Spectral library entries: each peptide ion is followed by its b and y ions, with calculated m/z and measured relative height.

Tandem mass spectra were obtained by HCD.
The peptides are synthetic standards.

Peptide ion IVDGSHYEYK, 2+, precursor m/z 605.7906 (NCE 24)
147.1128	6	y1
213.1598	32	b2
310.1761	24	y2
328.1867	8	b3
439.2187	3	y3
442.2009	7	y7++
472.2402	1	b5
499.7143	35	y8++
549.2485	39	y9++
602.2820	6	y4
609.2991	3	b6
739.3409	6	y5
772.3624	3	b7
826.3730	4	y6
883.3945	18	y7
901.4050	22	b8
998.4214	100	y8
1064.4684	7	b9
1097.4899	13	y9

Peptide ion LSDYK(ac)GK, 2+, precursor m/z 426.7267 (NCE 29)
147.1128	6	y1
201.1234	15	b2
204.1343	11	y2
374.2398	21	y3
537.3031	29	y4
652.3301	50	y5
739.3621	100	y6

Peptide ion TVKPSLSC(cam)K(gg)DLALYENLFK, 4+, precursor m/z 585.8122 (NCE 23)
147.1128	7	y1
201.1234	9	b2
261.1577	4	y4++
294.1812	6	y2
313.6972	3	b6++
329.2183	4	b3
357.2133	4	b7++
407.2107	26	y6++
407.2653	4	y3
448.5711	4	b11+++
463.7527	18	y7++
472.2502	15	b12+++
499.2713	3	y8++
509.9448	6	b13+++
513.3031	5	b5
521.3082	15	y4
558.2975	4	b9++
572.2872	4	y13+++
615.8110	4	b10++
626.3872	9	b6
650.3508	43	y5
672.3530	16	b11++
707.8716	100	b12++
713.4192	5	b7
714.0417	14	y17+++
734.3958	5	y11++
764.4136	59	b13++
813.4141	98	y6
814.4111	41	y12++
845.9453	7	b14++
857.9271	6	y13++
926.4982	31	y7
967.4880	4	b16++
997.5353	4	y8

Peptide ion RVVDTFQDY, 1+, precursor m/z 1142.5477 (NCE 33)
182.0812	2	y1
256.1768	3	b2
355.2452	8	b3
470.2722	100	b4
571.3198	5	b5
718.3882	5	b6
846.4468	10	b7
961.4738	81	b8

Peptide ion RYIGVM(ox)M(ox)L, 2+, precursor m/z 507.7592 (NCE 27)
132.1019	6	y1
279.1373	41	y2
295.1765	4	b5++
320.1717	7	b2
368.6942	87	b6++
426.1727	28	y3
433.2558	22	b3
442.2119	18	b7++
490.2773	12	b4
582.2626	4	y5
589.3456	77	b5
695.3466	3	y6
736.3810	100	b6
883.4164	23	b7

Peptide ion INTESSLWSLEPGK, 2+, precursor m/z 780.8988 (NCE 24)
147.1128	3	y1
204.1343	4	y2
228.1343	33	b2
301.1870	100	y3
329.1819	12	b3
430.2296	22	y4
458.2245	6	b4
543.3137	6	y5
545.2566	2	b5
630.3457	28	y6
632.2886	3	b6
667.3353	3	y12++
724.3568	2	y13++
745.3727	4	b7
816.4250	35	y7
929.5091	11	y8
931.4520	4	b8
1016.5411	15	y9
1018.4840	2	b9
1103.5731	33	y10
1131.5681	2	b10
1232.6157	15	y11
1260.6107	7	b11
1333.6635	30	y12
1447.7063	5	y13

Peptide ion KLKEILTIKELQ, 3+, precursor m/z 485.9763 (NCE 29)
147.0764	67	y1
242.1863	16	b2
250.1656	1	b4++
260.1605	62	y2
306.7076	19	b5++
315.6947	6	y5++
363.2496	33	b6++
366.2185	14	y6++
370.2813	6	b3
389.2031	3	y3
413.7735	11	b7++
422.7606	5	y7++
470.3155	5	b8++
499.3239	7	b4
517.2980	59	y4
534.3630	4	b9++
598.8843	30	b10++
607.8714	7	y10++
612.4079	48	b5
630.3821	59	y5
655.4263	42	b11++
664.4134	12	y11++
725.4920	16	b6
731.4298	100	y6
826.5397	10	b7
844.5139	11	y7
939.6237	6	b8

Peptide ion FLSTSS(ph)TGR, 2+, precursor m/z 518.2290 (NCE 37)
175.1190	100	y1
232.1404	28	y2
261.1598	98	b2
333.1881	69	y3
775.2982	85	y7

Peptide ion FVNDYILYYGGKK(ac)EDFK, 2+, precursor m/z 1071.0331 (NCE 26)
247.1441	8	b2
294.1812	30	y2
409.2082	9	y3
476.2140	12	b4
639.2773	36	b5
708.3563	9	y5
752.3614	33	b6
833.4298	12	y13++
893.4727	11	y7
947.9647	49	y15++
950.4942	63	y8
1113.5575	67	y9
1276.6208	84	y10
1389.7048	100	y11
1502.7889	31	y12
1847.8850	7	b15

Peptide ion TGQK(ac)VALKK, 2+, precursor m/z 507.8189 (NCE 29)
147.1128	76	y1
159.0764	29	b2
275.2078	56	y2
287.1350	19	b3
364.7551	4	y6++
388.2918	26	y3
428.7844	48	y7++
434.7662	1	b8++
457.2405	32	b4
457.2951	100	y8++
459.3289	58	y4
556.3090	18	b5
558.3973	67	y5
627.3461	26	b6
728.5029	83	y6
740.4301	19	b7
856.5615	20	y7
868.5251	5	b8
913.5829	17	y8

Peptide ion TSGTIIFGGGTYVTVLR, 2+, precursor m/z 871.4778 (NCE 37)
175.1190	23	y1
189.0870	17	b2
246.1084	12	b3
288.2030	6	y2
347.1561	20	b4
387.2714	5	y3
460.2402	9	b5
488.3191	6	y4
587.3875	5	y5
750.4509	6	y6
851.4985	2	y7
908.5200	6	y8
965.5414	18	y9
1022.5629	72	y10
1169.6313	100	y11
1282.7155	54	y12
1395.7994	8	y13